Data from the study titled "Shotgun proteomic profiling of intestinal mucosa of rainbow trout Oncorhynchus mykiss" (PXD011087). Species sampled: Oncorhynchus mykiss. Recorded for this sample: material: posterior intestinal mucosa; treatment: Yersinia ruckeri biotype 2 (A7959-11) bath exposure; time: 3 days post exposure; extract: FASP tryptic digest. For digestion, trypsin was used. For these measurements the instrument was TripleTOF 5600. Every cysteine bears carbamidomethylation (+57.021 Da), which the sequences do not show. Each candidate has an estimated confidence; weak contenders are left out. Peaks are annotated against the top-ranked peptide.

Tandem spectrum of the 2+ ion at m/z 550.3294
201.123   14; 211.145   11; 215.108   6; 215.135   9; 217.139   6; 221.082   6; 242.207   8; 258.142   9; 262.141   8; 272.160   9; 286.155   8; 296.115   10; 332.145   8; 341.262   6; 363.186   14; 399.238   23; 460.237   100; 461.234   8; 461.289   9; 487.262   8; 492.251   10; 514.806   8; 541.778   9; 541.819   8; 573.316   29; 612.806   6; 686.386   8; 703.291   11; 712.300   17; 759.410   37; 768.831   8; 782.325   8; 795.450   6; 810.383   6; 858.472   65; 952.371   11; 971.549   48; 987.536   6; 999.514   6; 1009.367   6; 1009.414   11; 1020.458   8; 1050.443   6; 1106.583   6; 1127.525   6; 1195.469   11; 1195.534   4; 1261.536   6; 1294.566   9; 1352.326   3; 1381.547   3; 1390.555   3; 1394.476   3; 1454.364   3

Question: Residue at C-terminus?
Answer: Lysine, i.e. K.

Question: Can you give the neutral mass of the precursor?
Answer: The value is 1098.644 Da, the product of (m/z − 1.00728) and 2.

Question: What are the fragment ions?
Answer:
363.186 y3
460.237 y4
573.316 y5
759.410 y6
858.472 y7
971.549 y8
258.142 y2-H2O
541.819 prec-NH3^2
211.145 internal-IP
286.155 internal-VW
399.238 internal-LVW

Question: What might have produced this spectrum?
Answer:
1. KLVWIPSEK	very strong

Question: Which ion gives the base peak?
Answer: m/z 460.237, ion y4, the last 4 residues (PSEK), charge 1+.

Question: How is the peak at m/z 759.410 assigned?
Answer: Ion y6 is the peak at m/z 759.410: the last 6 residues (WIPSEK), charge 1+.